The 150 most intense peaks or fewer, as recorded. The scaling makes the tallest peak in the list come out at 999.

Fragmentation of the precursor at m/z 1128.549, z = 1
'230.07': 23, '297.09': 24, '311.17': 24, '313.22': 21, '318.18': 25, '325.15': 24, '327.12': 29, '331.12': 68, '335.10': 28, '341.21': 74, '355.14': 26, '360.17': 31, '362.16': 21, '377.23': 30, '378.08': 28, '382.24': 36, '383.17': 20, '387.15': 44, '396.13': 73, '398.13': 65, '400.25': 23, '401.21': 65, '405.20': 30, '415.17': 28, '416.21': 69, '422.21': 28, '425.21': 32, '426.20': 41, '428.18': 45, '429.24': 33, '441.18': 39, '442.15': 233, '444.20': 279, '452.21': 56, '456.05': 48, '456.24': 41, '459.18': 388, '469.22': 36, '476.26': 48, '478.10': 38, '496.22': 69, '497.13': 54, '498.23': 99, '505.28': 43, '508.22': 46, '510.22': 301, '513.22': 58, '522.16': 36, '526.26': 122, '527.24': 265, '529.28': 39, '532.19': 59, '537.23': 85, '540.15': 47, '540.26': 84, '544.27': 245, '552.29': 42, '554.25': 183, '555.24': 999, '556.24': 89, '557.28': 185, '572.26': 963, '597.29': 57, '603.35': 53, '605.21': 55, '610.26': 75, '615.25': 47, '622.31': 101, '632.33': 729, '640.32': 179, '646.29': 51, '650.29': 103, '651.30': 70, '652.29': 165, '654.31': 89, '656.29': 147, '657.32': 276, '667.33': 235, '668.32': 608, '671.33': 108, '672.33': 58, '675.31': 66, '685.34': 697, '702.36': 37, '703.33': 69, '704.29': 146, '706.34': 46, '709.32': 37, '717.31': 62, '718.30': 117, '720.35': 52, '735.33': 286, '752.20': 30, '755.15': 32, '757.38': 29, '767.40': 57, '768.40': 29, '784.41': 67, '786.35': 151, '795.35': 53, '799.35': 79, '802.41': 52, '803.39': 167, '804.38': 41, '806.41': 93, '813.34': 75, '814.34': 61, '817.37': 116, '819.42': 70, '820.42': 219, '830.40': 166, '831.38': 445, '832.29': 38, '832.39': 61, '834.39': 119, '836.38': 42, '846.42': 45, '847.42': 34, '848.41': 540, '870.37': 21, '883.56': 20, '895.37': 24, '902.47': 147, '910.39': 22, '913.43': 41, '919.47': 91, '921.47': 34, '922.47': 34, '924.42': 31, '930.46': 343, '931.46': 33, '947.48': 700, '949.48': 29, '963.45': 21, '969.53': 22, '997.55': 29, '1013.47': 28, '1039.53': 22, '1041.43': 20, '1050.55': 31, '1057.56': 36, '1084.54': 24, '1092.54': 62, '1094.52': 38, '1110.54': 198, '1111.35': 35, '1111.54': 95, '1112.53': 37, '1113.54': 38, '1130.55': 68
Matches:
1) QTDNIIYVY	99%
PTMs: none; Chemical formula: C52H77N11O17; Theoretical neutral mass: 1127.5499 Da; Explained intensity: 51%; Cleavages seen: 6 of 8; Protein's organism: Homo sapiens; Measured neutral mass: 1127.542 Da
Peak annotations:
m/z 331.12: int(TDN)
m/z 341.21: int(NII)
m/z 426.20: y(3)-H2O
m/z 441.18: b(4)-H2O
m/z 442.15: b(4)-NH3
m/z 444.20: y(3)
m/z 456.24: int(DNII)
m/z 459.18: b(4)
m/z 544.27: a(5)
m/z 554.25: b(5)-H2O
m/z 555.24: b(5)-NH3
m/z 556.24: b(5)-NH3 M+1
m/z 557.28: y(4)
m/z 572.26: b(5)
m/z 667.33: b(6)-H2O
m/z 668.32: b(6)-NH3
m/z 685.34: b(6)
m/z 767.40: y(6)-NH3
m/z 768.40: y(6)-NH3 M+1
m/z 784.41: y(6)
m/z 820.42: a(7)
m/z 830.40: b(7)-H2O
m/z 831.38: b(7)-NH3
m/z 832.39: b(7)-NH3 M+1
m/z 848.41: b(7)
m/z 919.47: a(8)
m/z 930.46: b(8)-NH3
m/z 931.46: b(8)-NH3 M+1
m/z 947.48: b(8)
m/z 1110.54: precursor-H2O
m/z 1111.54: precursor-H2O M+1
m/z 1112.53: precursor-H2O M+2
m/z 1113.54: precursor-H2O M+3

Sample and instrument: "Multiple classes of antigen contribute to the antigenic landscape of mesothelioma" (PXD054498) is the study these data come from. Organism: Homo sapiens. Protease treatment was omitted before the peptides were measured. Analysis was carried out on Bruker Daltonics timsTOF series.